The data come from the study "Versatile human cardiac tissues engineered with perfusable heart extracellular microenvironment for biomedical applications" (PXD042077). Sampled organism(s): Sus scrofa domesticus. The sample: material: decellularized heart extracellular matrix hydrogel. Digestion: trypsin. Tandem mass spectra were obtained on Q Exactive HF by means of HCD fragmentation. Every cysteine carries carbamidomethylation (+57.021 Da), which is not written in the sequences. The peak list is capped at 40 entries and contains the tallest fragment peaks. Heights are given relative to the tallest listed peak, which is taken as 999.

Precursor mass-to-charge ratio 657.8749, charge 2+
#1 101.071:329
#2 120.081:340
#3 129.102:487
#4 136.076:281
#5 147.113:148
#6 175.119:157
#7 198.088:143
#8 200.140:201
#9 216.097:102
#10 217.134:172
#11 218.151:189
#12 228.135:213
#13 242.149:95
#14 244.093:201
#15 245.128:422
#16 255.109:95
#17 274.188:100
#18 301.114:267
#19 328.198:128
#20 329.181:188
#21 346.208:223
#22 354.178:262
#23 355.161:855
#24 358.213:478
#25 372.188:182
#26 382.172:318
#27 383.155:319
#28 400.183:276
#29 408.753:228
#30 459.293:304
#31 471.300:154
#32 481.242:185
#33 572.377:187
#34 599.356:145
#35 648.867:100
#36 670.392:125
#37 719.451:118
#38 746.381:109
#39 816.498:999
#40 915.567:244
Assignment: QS(fo)GVVPFILQAK
Confidence in the match: very weak, 30%
Alternatives: (fo)-QSGVVPFILQAK - very weak, 5%
The fragments leave the site open.
Marked peaks, taking the likeliest candidate:
101.071: a1+
120.081: Imm-F
129.102: y1-H2O+
147.113: y1+
200.140: y2-H2O+
216.097: a2+
217.134: int. PF-CO
218.151: y2+
242.149: int. LQ
244.093: b2+
245.128: int. PF
301.114: b3+
328.198: y3-H2O+
329.181: y3-NH3+
346.208: y3+
358.213: int. PFI
372.188: a4+
382.172: b4-H2O+
383.155: b4-NH3+
400.183: b4+
408.753: y7++
459.293: y4+
471.300: int. PFIL
481.242: b5-H2O+
572.377: y5+
599.356: int. PFILQ
648.867: parent-H2O++
670.392: int. PFILQA
719.451: y6+
816.498: y7+
915.567: y8+